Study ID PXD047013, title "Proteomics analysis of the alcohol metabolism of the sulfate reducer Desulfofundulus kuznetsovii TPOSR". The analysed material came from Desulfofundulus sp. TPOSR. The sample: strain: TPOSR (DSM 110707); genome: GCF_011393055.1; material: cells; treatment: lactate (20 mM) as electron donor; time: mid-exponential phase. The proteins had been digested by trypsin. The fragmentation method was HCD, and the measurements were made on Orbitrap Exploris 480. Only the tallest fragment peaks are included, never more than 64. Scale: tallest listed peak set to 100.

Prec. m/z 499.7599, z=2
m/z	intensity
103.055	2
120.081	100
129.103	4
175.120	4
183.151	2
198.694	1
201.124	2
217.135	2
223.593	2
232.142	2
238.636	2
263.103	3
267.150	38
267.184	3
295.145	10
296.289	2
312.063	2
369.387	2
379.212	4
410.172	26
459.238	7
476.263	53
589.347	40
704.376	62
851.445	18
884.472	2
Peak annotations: 175.120 -> y1+ +R; 232.142 -> y2+ +G; 379.212 -> y3+ +F; 476.263 -> y4+ +P; 238.636 -> y4++; 589.347 -> y5+ +L; 704.376 -> y6+ +D; 851.445 -> y7+ +F; 295.145 -> b2+ +FF; 410.172 -> b3+ +D; 459.238 -> y4-NH3+; 267.150 -> a2+; 263.103 -> internal FD; 120.081 -> imm. F
Possible peptides: {"FFDLPFGR": "99%"}
Formula: C50H67N11O11; Calculated mass: 997.5022 Da; Mass error: +3.1 ppm; Share of listed intensity explained: 94%; Backbone bonds with an ion: 7 of 7; Precursor neutral mass: 997.505 Da; Residues the ladder does not order: none